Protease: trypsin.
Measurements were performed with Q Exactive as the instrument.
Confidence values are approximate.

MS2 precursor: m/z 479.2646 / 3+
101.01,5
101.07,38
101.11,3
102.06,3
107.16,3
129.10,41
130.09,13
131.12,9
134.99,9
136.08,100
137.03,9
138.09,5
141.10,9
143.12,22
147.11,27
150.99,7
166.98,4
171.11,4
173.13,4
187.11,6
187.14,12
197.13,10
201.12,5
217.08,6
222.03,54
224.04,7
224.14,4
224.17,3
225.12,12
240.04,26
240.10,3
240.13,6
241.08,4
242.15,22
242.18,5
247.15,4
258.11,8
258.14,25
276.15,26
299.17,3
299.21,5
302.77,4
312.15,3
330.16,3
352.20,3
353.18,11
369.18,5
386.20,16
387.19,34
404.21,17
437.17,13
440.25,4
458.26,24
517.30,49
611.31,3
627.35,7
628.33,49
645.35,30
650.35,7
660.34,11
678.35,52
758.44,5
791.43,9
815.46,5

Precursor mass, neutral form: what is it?
1434.772 Da, where the mass equals 3 times (m/z − 1.00728).

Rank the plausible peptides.
KLSEYGLQLQEK
Match confidence: very high

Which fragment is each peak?
imm(Q) (101.07); a1 (101.11); imm(E) (102.06); y1-H2O (129.10); y1-NH3 (130.09); imm(Y) (136.08); internal-GL-CO (143.12); y1 (147.11); internal-GL (171.11); internal-LS-CO (173.13); internal-LS (201.12); internal-SE (217.08); b2-H2O (224.17); internal-QE-H2O (240.10); internal-LQ (242.15); b2 (242.18); internal-QE (258.11); y2-H2O (258.14); y2 (276.15); internal-GLQ (299.17); internal-LSE-H2O (312.15); internal-LSE (330.16); y3-H2O (386.20); y3-NH3 (387.19); y3 (404.21); internal-SEYG (437.17); b4-H2O (440.25); b4 (458.26); y4 (517.30); y5-H2O (627.35); y5-NH3 (628.33); y5 (645.35); a6 (650.35); b6-H2O (660.34); b6 (678.35); y6 (758.44); b7 (791.43); y7 (815.46)

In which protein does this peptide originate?
Small ribosomal subunit protein uS4 (rpsD, P21466), residues 43 to 54.

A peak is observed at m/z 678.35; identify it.
The ion b6 gives the peak at m/z 678.35; it corresponds to the first 6 residues (KLSEYG), charge 1+.

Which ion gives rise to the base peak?
m/z: 136.08 | Ion: imm(Y) | Description: the immonium ion of tyrosine

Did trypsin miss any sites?
Cleavage was missed after K1, for a total of 1.